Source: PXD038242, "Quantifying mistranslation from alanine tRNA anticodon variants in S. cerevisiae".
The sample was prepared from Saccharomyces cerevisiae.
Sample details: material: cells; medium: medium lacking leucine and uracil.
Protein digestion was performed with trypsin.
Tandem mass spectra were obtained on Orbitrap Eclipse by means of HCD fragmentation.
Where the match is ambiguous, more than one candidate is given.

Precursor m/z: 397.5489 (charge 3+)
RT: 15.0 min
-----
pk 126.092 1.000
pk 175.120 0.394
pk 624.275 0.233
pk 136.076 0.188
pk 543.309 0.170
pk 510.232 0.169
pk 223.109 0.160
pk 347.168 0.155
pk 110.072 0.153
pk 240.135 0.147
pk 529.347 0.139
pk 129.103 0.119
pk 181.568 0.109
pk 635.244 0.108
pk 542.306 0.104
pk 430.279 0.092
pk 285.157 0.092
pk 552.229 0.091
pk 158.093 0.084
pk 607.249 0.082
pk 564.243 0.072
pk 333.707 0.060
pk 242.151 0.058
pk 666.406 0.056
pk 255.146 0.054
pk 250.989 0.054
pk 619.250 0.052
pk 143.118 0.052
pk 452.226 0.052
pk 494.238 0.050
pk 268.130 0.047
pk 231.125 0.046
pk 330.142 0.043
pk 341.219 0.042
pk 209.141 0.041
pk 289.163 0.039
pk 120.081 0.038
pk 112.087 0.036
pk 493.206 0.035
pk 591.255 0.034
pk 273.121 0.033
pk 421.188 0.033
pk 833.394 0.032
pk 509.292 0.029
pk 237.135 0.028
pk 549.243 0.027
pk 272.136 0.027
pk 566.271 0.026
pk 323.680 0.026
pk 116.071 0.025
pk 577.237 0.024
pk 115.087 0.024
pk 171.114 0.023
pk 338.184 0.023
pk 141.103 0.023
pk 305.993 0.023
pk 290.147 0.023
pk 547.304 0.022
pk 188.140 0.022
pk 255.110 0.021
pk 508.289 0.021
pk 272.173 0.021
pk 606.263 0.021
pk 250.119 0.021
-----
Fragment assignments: 175.120 y1+ +R, 289.163 y2+ +N, 452.226 y3+ +Y, 566.271 y4+ +N, 171.114 b2+ +VA, 341.219 b3+ +K[Acetyl], 158.093 y1-NH3+, 272.136 y2-NH3+, 549.243 y4-NH3+, 833.394 y6-NH3+, 143.118 a2+, 112.087 imm R-NH3, 126.092 imm K(ac)-NH3, 136.076 imm Y
Best match: VAK[Acetyl]NK[Acetyl]NYNR, probable
Modified residues: acetylation on K3 and acetylation on K5; Monoisotopic mass: 1189.6204 Da; Backbone bonds with an ion: 6 of 8; Protein: Tricalbin-1 (TCB1, Q12466); Protein's organism: Saccharomyces cerevisiae; Measured neutral mass: 1189.625 Da; Order not fixed by the main ion series: V1-A2, N4-K5